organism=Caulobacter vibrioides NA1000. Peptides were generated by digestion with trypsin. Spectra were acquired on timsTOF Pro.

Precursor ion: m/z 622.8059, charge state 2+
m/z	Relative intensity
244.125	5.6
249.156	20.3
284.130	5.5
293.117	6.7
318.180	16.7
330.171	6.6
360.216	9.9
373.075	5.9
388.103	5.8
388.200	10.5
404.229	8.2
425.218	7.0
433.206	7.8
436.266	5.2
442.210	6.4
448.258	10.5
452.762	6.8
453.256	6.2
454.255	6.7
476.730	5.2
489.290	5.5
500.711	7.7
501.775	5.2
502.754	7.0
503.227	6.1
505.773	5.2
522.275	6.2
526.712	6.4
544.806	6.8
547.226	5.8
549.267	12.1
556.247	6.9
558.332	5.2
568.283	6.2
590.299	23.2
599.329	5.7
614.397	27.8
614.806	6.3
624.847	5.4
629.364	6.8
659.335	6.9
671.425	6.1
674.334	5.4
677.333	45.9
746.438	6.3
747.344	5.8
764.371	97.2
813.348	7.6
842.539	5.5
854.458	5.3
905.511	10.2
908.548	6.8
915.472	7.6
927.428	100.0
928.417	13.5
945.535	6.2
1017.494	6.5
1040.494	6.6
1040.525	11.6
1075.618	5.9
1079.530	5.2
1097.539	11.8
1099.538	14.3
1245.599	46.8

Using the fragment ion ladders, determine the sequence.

The precursor ion at m/z 622.8059 carries charge 2+, so its neutral mass is 1243.597 Da.

y series | from C-terminus | start H2O + H+ (19.018):
y? 404.229: +385.211 = an open gap
y? 590.299: +186.070 = W
y? 677.333: +87.034 = S
y? 764.371: +87.038 = S
y? 927.428: +163.057 = Y
y? 1040.525: +113.097 = L/I
y? 1097.539: +57.014 = G
Subtract the last y ion from the whole peptide (MH+): 147.07 = F

b series from the N-terminal end, starting value H+ (1.007):
b? 318.180: +317.173 = an open gap
b? 568.283: +250.103 = possibly S + Y

Putting the steps together: FGLYSSW(385.211 Da). This is not a full sequence. Any L could be I.

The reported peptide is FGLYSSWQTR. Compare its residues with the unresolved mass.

QTR weighs 385.207, for the gap of 385.211.
Calculated mass 1243.599 Da; observed 1243.597 Da.

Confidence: 99%
Annotated peaks: 318.180 -> b3, 330.171 -> y5-H2O 2+, 404.229 -> y3, 503.227 -> SWQT internal, 549.267 -> y9 2+, 568.283 -> b5, 590.299 -> y4, 659.335 -> y5-H2O, 677.333 -> y5, 747.344 -> y6-NH3, 764.371 -> y6, 927.428 -> y7, 1040.525 -> y8, 1079.530 -> y9-H2O, 1097.539 -> y9